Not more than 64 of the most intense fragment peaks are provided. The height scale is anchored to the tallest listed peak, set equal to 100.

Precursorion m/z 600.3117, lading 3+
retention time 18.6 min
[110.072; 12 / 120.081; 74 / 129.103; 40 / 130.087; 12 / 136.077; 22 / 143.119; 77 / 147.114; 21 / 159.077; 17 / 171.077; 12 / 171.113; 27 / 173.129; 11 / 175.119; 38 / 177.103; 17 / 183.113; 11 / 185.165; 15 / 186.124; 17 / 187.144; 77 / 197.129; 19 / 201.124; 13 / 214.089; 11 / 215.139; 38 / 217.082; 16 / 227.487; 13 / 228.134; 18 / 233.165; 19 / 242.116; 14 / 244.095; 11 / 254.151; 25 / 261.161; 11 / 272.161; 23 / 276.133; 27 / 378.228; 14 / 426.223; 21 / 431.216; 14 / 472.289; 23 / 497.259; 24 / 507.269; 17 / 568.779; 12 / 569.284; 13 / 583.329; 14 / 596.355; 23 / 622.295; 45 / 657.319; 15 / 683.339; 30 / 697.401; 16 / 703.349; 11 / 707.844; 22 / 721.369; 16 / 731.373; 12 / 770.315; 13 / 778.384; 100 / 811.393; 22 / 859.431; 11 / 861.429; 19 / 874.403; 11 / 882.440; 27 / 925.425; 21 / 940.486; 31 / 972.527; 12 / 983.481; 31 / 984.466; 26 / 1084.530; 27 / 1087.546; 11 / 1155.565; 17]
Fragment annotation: H immonium at 110.072, a2 at 143.119, b2 at 171.113, y1 at 175.119, b3-H2O at 254.151, b3 at 272.161, y3 at 426.223, y4 at 497.259, y10-H2O++ at 569.284, y12++ at 657.319, y5 at 683.339, y13++ at 707.844, y6 at 811.393, y7 at 882.440, y8 at 983.481, y9 at 1084.530, y10 at 1155.565
Sequence: GITITSAATTAQWAGH(cam)R
P(correct): 75%
Observed mass: 1797.913 Da

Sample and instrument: Proteins were proteolysed with trypsin. The instrument in this experiment was Q Exactive HF; ions were fragmented by HCD.